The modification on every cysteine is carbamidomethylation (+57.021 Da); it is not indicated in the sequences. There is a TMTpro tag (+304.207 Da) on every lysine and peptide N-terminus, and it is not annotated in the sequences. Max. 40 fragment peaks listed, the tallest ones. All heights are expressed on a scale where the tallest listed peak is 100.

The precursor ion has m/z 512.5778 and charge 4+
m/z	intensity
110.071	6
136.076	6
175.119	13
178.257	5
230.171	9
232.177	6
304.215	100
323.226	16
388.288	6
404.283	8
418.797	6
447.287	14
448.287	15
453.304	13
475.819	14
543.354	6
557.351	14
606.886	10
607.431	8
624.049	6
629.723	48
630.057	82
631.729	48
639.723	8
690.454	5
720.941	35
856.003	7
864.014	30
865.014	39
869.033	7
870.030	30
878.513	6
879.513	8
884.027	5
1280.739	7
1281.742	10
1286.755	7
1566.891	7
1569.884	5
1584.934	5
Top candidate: VKNYVIDKR
Confidence: 99%
PTMs: only the fixed ones
Molecular formula: C75[13C]21H162N18[15N]6O23
Calculated mass: 2046.2771 Da
Mass error: +2.4 ppm
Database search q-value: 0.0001
Neutral mass: 2046.282 Da
Residues whose order the peaks leave open: I6-D7
Interpreted peaks: y1 (175.12) | y2 2+ (304.22) | b1 (404.28) | b2 2+ (418.80) | b3 2+ (475.82) | b4 2+ (557.35) | b5 2+ (606.89) | b7 2+ (720.94) | Imm-Y (136.08)

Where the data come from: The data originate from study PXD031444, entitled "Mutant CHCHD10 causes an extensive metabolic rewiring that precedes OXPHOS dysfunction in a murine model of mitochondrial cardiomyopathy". Sample source (organism): Mus musculus. The sample: material: heart. The digest was prepared with trypsin. Precursors were fragmented using HCD; instrument: Orbitrap Fusion Lumos.